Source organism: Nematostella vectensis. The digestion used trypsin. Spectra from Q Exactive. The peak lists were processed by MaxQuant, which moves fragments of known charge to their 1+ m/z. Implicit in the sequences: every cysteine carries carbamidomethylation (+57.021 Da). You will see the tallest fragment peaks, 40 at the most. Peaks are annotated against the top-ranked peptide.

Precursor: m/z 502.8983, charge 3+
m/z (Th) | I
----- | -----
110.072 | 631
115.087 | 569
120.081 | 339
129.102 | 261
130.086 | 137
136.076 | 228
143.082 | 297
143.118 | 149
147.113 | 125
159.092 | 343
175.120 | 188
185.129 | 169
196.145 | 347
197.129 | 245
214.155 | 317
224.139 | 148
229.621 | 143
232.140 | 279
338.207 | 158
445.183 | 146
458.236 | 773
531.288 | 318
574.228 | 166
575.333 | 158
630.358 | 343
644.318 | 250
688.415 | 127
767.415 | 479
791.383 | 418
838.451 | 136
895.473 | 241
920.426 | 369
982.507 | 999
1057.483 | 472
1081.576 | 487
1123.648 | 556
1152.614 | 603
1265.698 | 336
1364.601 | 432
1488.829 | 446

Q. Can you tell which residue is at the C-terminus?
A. Arginine (R).

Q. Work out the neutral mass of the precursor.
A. The calculation (m/z − 1.00728) × 3 returns 1505.673 Da.

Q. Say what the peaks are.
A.
175.120,y1 +R
232.140,y2 +G
458.236,y4 +PE
229.621,y4^2+
644.318,y5 +W
791.383,y6 +F
920.426,y7 +E
1057.483,y8 +H
1364.601,y11 +SGY
143.082,b2 +AA
115.087,a2
445.183,internal-SGYH
110.072,Imm-H
120.081,Imm-F
136.076,Imm-Y
159.092,Imm-W

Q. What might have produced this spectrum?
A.
1. AASGYHEFWPEGR [99%]